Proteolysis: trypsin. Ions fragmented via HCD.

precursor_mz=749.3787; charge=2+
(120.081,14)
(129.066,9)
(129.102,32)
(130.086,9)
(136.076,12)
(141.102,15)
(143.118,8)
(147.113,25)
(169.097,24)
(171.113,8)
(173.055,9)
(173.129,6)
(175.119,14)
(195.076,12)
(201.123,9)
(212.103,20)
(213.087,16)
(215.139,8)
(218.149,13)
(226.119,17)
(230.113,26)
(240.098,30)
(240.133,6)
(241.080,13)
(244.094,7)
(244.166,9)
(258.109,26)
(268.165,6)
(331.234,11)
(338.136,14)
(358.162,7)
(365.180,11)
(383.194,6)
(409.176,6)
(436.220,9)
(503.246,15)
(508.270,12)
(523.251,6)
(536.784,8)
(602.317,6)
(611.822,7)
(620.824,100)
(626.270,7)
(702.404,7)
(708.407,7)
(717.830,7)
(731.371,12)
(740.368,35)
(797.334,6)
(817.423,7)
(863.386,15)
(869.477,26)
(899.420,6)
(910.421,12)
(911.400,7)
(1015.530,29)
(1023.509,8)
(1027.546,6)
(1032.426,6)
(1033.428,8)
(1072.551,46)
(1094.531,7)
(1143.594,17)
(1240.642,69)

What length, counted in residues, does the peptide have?
Length: 14 residues.

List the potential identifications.
QEPAGPTDEEILAK
Confidence in the match: almost certain

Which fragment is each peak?
ion	m/z
y12^2+	620.824
y12	1240.642
y10	1072.551
prec-H2O^2+	740.368
y1-H2O	129.102
b2-H2O	240.098
y9	1015.530
b2	258.109
a2	230.113
y1	147.113
internal PA	169.097
y11	1143.594
internal PAG	226.119
internal PA-CO	141.102
b3-NH3	338.136
b2-NH3	241.080
y2	218.149
y9^2+	508.270
y3	331.234
y2-NH3	201.123
y1-NH3	130.086
internal AG	129.066
y10^2+	536.784
y7	817.423
y6	702.404
y12-H2O^2+	611.822
b4-NH3	409.176

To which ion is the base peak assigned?
m/z 620.824 is identified as y12^2+, representing the last 12 residues (PAGPTDEEILAK), charge 2+.

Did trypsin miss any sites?
The peptide contains none.